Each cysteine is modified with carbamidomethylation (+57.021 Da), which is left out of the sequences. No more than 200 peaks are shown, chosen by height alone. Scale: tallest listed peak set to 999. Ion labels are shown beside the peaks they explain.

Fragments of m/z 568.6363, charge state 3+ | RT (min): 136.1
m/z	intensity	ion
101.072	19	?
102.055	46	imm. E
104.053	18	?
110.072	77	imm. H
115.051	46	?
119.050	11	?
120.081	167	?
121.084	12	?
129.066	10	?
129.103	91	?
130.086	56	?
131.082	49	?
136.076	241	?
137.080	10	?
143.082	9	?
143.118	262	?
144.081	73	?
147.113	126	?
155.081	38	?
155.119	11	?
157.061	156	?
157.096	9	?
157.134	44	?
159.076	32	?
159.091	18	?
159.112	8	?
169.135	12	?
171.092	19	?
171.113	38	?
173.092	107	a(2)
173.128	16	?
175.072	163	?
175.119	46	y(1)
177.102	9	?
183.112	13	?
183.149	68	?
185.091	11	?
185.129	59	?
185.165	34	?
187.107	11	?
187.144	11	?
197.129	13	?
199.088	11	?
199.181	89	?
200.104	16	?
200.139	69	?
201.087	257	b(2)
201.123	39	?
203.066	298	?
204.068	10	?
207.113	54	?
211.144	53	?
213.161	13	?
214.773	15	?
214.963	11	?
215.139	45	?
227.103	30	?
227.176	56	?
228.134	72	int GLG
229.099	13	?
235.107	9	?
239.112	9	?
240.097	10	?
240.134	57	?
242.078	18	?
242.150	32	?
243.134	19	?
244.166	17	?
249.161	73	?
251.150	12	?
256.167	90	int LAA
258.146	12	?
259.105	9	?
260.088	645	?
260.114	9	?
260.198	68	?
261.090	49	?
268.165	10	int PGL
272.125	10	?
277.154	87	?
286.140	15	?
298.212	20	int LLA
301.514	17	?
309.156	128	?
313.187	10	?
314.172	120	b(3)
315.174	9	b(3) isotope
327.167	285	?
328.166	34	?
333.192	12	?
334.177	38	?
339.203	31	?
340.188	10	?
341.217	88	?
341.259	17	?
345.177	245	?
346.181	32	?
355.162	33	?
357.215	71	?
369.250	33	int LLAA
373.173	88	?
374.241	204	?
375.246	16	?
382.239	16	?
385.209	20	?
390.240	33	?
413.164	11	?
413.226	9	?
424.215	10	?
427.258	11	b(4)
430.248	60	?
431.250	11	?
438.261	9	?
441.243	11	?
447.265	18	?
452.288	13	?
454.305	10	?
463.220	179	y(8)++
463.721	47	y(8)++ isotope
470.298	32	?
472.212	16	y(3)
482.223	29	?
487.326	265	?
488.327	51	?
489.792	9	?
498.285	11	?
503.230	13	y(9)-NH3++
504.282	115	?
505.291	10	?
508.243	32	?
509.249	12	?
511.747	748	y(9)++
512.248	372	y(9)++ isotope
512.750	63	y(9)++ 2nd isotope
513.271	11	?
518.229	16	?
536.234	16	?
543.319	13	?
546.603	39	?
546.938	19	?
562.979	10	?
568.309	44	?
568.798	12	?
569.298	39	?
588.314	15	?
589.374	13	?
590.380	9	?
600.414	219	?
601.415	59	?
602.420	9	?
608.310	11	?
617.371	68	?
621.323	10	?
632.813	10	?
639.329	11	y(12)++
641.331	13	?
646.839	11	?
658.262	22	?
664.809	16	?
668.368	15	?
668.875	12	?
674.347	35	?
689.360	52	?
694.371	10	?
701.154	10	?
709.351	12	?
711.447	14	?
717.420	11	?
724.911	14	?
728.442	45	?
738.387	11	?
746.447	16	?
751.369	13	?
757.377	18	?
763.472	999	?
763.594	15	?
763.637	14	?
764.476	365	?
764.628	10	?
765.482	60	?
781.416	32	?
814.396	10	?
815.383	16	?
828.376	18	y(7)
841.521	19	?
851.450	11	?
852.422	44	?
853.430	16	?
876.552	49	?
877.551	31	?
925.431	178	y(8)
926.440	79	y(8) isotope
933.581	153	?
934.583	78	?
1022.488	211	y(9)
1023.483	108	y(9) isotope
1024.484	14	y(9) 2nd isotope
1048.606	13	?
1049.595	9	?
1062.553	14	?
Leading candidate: AELLAALPPGLGEHCR (prob. 99%)
Modifications: only the fixed ones; Chemical formula: C74H122N22O22S; Error: +2.7 ppm; Matched intensity: 25%; Backbone bonds with an ion: 8 of 15; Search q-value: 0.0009; Protein match: UDP-N-acetylglucosamine pyrophosphorylase 1 like 1 (UAP1L1, A0A8V1AFW1); Taxon: Gallus gallus
Probably co-isolated: SDGIYIINLK/2 at m/z 568.32, with y(1) 147.113, b(2) 203.066, b(3) 260.088, y(2) 260.198, b(4) 373.173, y(3) 374.241, y(4) 487.326, b(5) 536.234, y(6) 763.472, y(7) 876.552, y(8) 933.581, y(9) 1048.606

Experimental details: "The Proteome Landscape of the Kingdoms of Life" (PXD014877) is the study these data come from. The sample: organism: Gallus gallus; fraction: high-pH fraction 7. Digestion of the proteins employed trypsin. Fragmentation was carried out by HCD, with Q Exactive as the instrument.